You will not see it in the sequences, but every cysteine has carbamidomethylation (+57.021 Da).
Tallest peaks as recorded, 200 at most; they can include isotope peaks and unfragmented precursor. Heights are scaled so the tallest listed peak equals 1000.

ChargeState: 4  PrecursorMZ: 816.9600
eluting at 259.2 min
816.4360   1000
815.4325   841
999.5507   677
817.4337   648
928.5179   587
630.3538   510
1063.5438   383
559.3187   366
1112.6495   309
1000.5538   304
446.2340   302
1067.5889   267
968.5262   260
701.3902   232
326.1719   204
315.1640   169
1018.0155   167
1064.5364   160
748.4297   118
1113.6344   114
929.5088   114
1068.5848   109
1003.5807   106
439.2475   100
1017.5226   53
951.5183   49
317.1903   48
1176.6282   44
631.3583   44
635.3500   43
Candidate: TVNIGQILEVITSISQQTNLLALNAAIEAAR - fairly high
Mods: none; Error: +0.6 ppm; Share of listed intensity explained: 51%; Organism: Pseudomonas putida; Precursor neutral mass: 3263.811 Da
Peak annotations:
b3: 315.1640
y3: 317.1903
y4: 446.2340
y5: 559.3187
y6: 630.3538
y6 iso1: 631.3583
y7: 701.3902
y9: 928.5179
b9-NH3: 951.5183
b9: 968.5262
y10: 999.5507
y10 iso1: 1000.5538
b10: 1067.5889
b10 iso1: 1068.5848
y11: 1112.6495

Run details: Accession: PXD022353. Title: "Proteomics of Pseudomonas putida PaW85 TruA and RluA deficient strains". The biological source of the sample is Pseudomonas putida KT2440. Conditions of this sample: strain: PaW85 (KT2440 isogenic); material: whole cells; genotype: wild type; medium: M9 glucose + casamino acids; time: mid-log phase. The proteins underwent trypsin digestion. MS used: LTQ Orbitrap XL.